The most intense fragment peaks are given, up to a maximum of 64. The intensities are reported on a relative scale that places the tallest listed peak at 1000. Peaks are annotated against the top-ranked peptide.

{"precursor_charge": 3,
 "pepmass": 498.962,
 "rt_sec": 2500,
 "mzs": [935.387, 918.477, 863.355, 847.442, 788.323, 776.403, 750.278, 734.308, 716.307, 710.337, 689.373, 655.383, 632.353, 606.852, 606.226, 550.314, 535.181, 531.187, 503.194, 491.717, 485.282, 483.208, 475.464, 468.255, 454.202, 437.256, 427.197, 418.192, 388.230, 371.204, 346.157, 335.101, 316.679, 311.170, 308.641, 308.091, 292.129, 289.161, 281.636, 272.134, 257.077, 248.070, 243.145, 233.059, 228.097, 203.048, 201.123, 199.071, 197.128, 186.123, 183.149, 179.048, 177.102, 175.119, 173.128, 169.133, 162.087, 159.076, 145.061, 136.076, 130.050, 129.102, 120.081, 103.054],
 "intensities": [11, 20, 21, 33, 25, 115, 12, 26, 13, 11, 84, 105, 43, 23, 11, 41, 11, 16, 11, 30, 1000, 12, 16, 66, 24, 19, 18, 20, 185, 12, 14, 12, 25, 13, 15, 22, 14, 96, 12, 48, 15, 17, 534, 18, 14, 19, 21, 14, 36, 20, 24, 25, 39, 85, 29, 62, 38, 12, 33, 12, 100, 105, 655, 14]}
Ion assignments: 175.119 = y1, 186.123 = b2, 272.134 = y2-NH3, 289.161 = y2, 437.256 = y11^3, 550.314 = y9^2, 606.852 = y10^2, 655.383 = y11^2
Ranking:
- GKPLALVEEIRNR, 0.90
Bonds covered: 5 of 12
Order taken from the database: G1-K2, A5-R11

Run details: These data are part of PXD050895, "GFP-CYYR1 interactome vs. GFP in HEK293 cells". The sample is from Homo sapiens. GFP-Trap pull-down from transfected HEK293 lysates, on-bead trypsin/LysC digestion, C18 StageTip desalting; nanoLC (50 cm C18, 91 min gradient) on Q Exactive HF-X, data-dependent top-20 HCD, label-free quantification. The sample: strain: HEK293; material: cell lysate; extract: GFP-Trap affinity pull-down. The proteins had been digested by trypsin. The peptide ions were fragmented by HCD; the mass spectrometer was Q Exactive HF-X.